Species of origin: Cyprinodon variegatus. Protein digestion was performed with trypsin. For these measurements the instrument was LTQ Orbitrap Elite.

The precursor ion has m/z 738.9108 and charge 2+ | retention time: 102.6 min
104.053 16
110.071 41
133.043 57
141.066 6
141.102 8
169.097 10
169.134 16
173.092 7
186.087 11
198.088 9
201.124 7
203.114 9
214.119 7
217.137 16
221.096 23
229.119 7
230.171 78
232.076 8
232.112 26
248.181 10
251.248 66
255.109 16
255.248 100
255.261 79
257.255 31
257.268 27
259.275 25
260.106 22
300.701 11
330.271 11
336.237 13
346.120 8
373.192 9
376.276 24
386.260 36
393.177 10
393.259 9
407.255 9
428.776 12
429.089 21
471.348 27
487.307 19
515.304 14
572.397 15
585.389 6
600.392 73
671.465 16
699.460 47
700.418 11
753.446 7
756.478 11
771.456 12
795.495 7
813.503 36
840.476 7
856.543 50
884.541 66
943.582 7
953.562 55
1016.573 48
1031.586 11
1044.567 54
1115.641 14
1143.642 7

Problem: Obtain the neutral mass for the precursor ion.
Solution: Computed: 1475.807 Da. Method: (m/z − 1.00728) × 2.

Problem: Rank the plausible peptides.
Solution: IK[TMT6plex]EVGGAC[Carbamidomethyl]VLMA (confident)

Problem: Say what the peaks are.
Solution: y2 221.10, b2 471.35, b3 600.39, b4 699.46, b5 756.48, b6 813.50, b6²⁺ 407.26, b7 884.54, b8 1044.57, b9 1143.64, b6-H2O 795.50, a3 572.40, a4 671.47, a7 856.54, a8 1016.57, a9 1115.64, GGA internal 186.09, VGG internal 214.12, GGAC[Carbamidomethyl] internal 346.12, C[Carbamidomethyl]VL internal 373.19, immonium M 104.05, immonium C(cam) 133.04, tag ion 230.17

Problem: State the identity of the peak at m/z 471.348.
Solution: m/z 471.348 is assigned as b2, that is, the first 2 residues (IK), charge 1+.

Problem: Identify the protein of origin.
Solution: Large ribosomal subunit protein uL15 (A0A3Q2D335), residues 137 to 148.